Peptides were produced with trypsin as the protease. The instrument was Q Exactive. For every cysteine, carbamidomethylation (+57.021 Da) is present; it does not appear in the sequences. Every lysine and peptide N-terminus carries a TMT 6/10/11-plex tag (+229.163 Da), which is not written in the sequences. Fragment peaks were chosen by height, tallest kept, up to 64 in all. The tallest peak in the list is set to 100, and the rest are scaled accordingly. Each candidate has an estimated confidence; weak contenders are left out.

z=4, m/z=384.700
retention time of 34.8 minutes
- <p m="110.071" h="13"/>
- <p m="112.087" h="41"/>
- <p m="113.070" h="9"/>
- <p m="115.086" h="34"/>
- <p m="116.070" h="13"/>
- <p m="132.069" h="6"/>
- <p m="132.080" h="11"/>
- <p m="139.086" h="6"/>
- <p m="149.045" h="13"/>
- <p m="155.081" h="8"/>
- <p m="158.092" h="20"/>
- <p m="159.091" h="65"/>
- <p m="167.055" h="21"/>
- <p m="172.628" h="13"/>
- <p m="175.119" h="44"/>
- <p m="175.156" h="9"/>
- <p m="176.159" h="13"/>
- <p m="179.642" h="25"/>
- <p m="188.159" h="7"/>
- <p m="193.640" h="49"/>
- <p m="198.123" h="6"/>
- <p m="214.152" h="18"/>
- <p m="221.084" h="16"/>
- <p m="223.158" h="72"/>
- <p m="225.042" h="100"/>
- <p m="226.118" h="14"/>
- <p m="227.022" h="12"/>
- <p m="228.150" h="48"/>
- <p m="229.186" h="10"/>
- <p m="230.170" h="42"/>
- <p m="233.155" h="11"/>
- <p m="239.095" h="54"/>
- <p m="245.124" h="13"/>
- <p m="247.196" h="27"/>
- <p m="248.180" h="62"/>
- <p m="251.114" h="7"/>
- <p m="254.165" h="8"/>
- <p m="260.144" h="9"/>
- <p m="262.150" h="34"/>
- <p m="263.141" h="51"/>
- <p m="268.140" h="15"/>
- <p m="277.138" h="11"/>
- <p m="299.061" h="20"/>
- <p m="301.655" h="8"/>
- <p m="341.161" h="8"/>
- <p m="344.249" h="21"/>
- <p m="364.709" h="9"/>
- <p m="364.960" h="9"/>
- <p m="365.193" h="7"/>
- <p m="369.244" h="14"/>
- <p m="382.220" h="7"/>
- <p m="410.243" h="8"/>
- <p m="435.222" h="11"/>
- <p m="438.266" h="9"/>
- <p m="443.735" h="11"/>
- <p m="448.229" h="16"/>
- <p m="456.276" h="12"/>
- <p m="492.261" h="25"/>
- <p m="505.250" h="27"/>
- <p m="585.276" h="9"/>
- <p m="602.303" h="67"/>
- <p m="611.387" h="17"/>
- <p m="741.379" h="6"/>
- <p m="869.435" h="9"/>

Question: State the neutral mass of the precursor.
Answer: The calculation (m/z − 1.00728) × 4 returns 1534.771 Da.

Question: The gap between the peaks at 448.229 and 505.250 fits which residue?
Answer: The distance between the peaks is 57.021, which fits the residue mass of glycine (G), 57.021.

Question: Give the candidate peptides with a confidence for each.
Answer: RS[+79.9663]PQRPGWSR
Assignment confidence: 0.99

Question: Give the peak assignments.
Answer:
* 602.303 = y(5)
* 159.091 = immonium W
* 193.640 = b(1)^2+
* 228.150 = b(2)-98^2+
* 175.119 = y(1)
* 230.170 = cleaved tag
* 112.087 = immonium R-17
* 262.150 = y(2)
* 505.250 = y(4)
* 492.261 = y(8)^2+
* 158.092 = y(1)-17
* 448.229 = y(3)
* 245.124 = y(2)-17
* 435.222 = y(7)-17^2+
* 443.735 = y(7)^2+
* 277.138 = b(2)^2+
* 585.276 = y(5)-17
* 869.435 = y(7)-17
* 301.655 = y(5)^2+
* 341.161 = PGW internal
* 382.220 = PQR internal
* 741.379 = y(6)-17

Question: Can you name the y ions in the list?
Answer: y1, y2, y3, y4, y5, y7 and y8.

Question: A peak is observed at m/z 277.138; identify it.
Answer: Ion b(2)^2+ is the peak at m/z 277.138: the first 2 residues (RS), charge 2+.